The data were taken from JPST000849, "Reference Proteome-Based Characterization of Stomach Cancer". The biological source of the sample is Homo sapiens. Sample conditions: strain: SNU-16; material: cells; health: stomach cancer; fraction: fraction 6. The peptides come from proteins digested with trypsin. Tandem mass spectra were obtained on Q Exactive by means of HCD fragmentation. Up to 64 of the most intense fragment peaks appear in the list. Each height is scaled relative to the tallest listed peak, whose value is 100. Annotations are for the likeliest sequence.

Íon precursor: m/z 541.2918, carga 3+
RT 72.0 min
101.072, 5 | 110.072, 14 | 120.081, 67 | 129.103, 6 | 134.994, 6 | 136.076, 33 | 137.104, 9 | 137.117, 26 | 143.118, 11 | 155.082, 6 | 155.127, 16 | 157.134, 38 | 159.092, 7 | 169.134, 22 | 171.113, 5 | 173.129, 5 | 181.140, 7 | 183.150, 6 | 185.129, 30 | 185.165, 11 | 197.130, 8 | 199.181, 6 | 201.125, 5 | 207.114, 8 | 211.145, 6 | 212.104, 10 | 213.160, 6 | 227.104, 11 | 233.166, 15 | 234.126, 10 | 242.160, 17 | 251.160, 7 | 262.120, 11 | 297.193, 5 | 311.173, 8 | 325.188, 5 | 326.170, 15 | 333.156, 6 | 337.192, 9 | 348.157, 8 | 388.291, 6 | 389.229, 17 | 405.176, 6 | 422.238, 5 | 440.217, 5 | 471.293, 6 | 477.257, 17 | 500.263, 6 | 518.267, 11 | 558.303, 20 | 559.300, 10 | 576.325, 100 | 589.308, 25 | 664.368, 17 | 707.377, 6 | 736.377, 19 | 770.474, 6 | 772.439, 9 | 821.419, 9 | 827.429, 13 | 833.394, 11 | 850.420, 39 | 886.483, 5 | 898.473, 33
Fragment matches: {"y1": 155.13, "y2": 242.16, "y3": 389.23, "y4": 518.27, "y5": 589.31, "y6": 736.38, "y7": 850.42, "b2": 251.16, "b4": 477.26, "b5": 576.33, "b6(2+)": 337.19, "b7": 772.44, "b8": 886.48, "y1-H2O": 137.12, "y4-H2O": 500.26, "y7-NH3": 833.39, "b5-NH3": 559.30, "internal VP-CO": 169.13, "internal VP": 197.13, "internal NP": 212.10, "internal PE": 227.10, "internal NF-CO": 234.13, "internal NF": 262.12, "internal PVN": 311.17, "internal PEV": 326.17, "internal NFA": 333.16, "internal FAE": 348.16, "internal NPEV": 440.22, "F immonium": 120.08}
ID: K[Label:13C(6)15N(2)]NPEVPVNFAEFSK[Label:13C(6)15N(2)]
P(correct): 99%
Mods: a heavy SILAC label on K1 and a heavy SILAC label on K14 | Molecular formula: C62[13C]12H112N14[15N]4O22 | Calculated mass: 1620.8483 Da | Error: +3.3 ppm | Share of listed intensity explained: 58% | Protein match: High mobility group protein B3 (HMGB3, O15347) | Protein positions: 30-43 | Protein's organism: Homo sapiens | Precursor neutral mass: 1620.854 Da | Order taken from the database: K1-N2, P3-E4